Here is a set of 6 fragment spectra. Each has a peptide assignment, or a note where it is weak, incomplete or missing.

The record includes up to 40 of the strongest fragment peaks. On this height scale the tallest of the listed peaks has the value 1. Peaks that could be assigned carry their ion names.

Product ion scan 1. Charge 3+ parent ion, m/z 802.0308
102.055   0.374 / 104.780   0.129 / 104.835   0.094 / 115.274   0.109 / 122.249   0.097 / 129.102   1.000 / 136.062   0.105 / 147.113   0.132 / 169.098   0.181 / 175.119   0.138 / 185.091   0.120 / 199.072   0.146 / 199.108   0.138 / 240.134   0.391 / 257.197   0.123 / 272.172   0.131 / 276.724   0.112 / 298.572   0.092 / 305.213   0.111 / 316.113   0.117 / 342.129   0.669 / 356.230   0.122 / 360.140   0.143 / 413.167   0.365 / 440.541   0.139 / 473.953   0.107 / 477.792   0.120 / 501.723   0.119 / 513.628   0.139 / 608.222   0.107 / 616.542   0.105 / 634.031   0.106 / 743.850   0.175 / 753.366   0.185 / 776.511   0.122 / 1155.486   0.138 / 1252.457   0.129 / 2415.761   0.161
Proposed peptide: unidentified
Precursor neutral mass: 2403.071 Da

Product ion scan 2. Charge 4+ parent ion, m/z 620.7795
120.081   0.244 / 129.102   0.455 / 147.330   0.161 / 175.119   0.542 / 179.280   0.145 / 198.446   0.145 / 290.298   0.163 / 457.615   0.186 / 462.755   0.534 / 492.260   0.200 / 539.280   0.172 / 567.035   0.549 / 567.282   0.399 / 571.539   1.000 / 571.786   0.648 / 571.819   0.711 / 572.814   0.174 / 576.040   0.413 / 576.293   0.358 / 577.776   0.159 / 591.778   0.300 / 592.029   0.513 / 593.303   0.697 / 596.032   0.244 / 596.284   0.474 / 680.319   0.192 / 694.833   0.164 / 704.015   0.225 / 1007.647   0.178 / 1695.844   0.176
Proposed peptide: no confident match
Precursor neutral mass: 2479.089 Da

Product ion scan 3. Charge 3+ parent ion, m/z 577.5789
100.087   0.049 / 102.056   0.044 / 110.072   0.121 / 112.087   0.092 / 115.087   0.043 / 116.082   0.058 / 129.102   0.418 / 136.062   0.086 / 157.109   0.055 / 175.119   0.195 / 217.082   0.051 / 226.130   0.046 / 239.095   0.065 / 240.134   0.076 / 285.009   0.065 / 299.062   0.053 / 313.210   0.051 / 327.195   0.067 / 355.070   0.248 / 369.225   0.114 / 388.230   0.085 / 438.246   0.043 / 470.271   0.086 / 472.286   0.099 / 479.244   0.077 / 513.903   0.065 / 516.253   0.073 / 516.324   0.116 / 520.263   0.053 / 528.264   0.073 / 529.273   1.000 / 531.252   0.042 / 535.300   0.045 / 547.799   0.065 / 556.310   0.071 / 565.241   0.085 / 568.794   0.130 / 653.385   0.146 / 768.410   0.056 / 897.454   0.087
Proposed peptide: no reliable match
Precursor neutral mass: 1729.715 Da

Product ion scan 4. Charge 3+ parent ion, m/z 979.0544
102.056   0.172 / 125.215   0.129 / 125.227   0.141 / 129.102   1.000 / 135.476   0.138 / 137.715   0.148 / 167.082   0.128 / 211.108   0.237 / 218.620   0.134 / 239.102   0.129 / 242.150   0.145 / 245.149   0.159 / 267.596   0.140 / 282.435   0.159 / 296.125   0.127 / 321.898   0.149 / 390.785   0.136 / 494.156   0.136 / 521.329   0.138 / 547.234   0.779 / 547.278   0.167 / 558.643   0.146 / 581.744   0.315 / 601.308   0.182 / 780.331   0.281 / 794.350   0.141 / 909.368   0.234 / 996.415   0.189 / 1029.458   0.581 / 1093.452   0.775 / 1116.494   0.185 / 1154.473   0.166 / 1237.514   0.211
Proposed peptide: unidentified
Precursor neutral mass: 2934.141 Da

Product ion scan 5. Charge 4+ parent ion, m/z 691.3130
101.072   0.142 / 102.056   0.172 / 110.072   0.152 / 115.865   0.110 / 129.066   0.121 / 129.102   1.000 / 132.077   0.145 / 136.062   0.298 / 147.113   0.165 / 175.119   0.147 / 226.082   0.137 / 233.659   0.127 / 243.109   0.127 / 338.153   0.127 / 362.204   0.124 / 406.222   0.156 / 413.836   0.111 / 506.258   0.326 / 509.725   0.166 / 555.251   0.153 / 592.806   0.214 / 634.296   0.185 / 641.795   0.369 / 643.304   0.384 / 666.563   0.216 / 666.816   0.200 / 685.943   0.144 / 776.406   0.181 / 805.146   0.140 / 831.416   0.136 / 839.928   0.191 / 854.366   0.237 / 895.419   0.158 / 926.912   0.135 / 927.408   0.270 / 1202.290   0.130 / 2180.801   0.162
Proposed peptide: no reliable match
Precursor neutral mass: 2761.223 Da

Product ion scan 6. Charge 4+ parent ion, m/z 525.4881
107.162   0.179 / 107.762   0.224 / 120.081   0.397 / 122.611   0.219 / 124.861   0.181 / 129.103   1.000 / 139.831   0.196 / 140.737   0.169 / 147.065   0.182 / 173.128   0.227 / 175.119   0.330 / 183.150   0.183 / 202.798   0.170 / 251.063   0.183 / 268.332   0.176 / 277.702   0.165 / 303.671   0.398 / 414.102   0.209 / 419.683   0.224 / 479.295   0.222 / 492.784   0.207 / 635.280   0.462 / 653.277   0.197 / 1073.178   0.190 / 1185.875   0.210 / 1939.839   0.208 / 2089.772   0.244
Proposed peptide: unidentified
Precursor neutral mass: 2097.923 Da

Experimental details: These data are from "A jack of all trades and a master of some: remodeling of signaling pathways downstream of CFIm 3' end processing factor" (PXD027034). In terms of species, the sample is from Homo sapiens. Urea lysis, reduction and alkylation, Lys-C/trypsin digestion, C18 desalting, TMT 6-plex labelling, IMAC phosphopeptide enrichment; nano-LC C18 90 min gradient, Q Exactive HF, top-10 data-dependent acquisition. Instrument = Q Exactive HF.